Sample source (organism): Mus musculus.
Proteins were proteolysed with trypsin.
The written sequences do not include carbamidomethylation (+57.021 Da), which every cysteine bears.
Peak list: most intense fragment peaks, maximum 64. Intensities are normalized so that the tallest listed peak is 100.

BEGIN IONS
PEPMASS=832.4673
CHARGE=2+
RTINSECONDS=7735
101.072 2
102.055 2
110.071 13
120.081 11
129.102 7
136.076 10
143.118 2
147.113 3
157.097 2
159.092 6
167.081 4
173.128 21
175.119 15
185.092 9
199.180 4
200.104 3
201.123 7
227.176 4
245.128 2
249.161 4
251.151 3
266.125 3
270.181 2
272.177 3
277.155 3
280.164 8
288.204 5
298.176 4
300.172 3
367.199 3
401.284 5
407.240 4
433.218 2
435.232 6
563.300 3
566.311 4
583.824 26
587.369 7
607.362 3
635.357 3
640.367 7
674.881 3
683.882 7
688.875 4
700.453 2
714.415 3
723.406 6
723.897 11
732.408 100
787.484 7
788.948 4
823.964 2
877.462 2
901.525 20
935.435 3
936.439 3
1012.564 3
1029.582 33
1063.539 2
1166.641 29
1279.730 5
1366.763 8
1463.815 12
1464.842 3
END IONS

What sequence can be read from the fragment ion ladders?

The precursor at m/z 832.4673, charge 2+, has a neutral mass of 1662.920 Da.

y series, reading in from the C-terminus, initial value water plus a proton (19.018):
y1 175.119: +156.101 = R
y2 288.204: +113.085 = L/I
y3 401.284: +113.080 = L/I
y4 587.369: +186.085 = W
y5 700.453: +113.084 = L/I
y6 787.484: +87.031 = S
y7 901.525: +114.041 = N
y8 1029.582: +128.057 = Q
y9 1166.641: +137.059 = H
y10 1279.730: +113.089 = L/I
y11 1366.763: +87.033 = S
y12 1463.815: +97.052 = P
Interval from the last y ion to the full peptide (MH+): 200.11 = a gap (could be L/I + S, or T + V, in either order)

b series, read from the N-terminus, beginning at a proton (1.007):
b2 201.123: +200.116 = a gap (could be L/I + S, or T + V, in either order)
b3 298.176: +97.053 = P
b? 635.357: +337.181 = a gap, left open
b? 877.462: +242.105 = a gap (could be N + Q, in either order)

Putting the steps together: {200.116}PSLHQNSLWLLR. This is not a full sequence. Leu and Ile weigh the same, so both are written L.

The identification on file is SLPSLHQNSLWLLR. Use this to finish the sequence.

Gap 200.116 -> SL (200.116)
Calculated mass 1662.921 Da; observed 1662.920 Da.

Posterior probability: 99%
Labelled peaks:
175.119 y1+
288.204 y2+
401.284 y3+
587.369 y4+
700.453 y5+
787.484 y6+
901.525 y7+
1029.582 y8+
1166.641 y9+
583.824 y9++
1279.730 y10+
640.367 y10++
1366.763 y11+
683.882 y11++
1463.815 y12+
732.408 y12++
788.948 y13++
201.123 b2+
298.176 b3+
635.357 b6+
877.462 b8+
688.875 b12++
1012.564 y8-NH3+
674.881 y11-H2O++
723.406 y12-H2O++
723.897 y12-NH3++
280.164 b3-H2O+
367.199 b4-H2O+
173.128 a2+
270.181 a3+
823.964 parent-NH3++
157.097 internal-PS-CO
167.081 internal-PS-H2O
185.092 internal-PS
199.180 internal-LL-CO
227.176 internal-LL
251.151 internal-LH
266.125 internal-HQ
272.177 internal-LW-CO
300.172 internal-LW
435.232 internal-PSLH
101.072 Q immonium
110.071 H immonium
159.092 W immonium